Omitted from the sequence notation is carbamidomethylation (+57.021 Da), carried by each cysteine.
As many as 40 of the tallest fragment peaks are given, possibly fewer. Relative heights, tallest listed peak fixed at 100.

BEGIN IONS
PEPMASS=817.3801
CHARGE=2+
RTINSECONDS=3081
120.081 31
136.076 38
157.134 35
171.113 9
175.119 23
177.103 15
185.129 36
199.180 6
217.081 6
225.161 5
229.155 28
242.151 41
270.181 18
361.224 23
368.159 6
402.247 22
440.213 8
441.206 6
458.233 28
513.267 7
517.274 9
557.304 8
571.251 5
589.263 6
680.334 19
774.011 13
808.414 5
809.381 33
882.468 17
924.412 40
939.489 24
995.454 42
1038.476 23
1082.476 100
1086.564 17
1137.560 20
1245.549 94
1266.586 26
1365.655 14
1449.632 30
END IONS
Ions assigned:
  120.081 Imm-F
  136.076 Imm-Y
  157.134 a2
  171.113 int(LG)
  175.119 y1
  185.129 b2
  242.151 b3
  368.159 int(GFY)
  402.247 y3
  517.274 y4
  680.334 y5
  809.381 y6
  924.412 y7
  995.454 y8
  1082.476 y9
  1245.549 y10
  1449.632 y12
ID: ALGFYSADEYDVQR
Chance of being right: 0.99
Molecular formula: C73H104N18O25; Share of listed intensity explained: 65%; Cleavages seen: 11 of 13; Neutral mass: 1632.746 Da
Likely interfering peptide: TETDTFGPIDVPADR, 2+, precursor 817.39. Ions: y5 557.304, y8 882.468, y9 939.489, y10 1086.564

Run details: Species of origin: Brucella abortus. Sample details: strain: 104-M; material: cells. Cleavage enzyme: trypsin. Analysis was carried out on Q Exactive.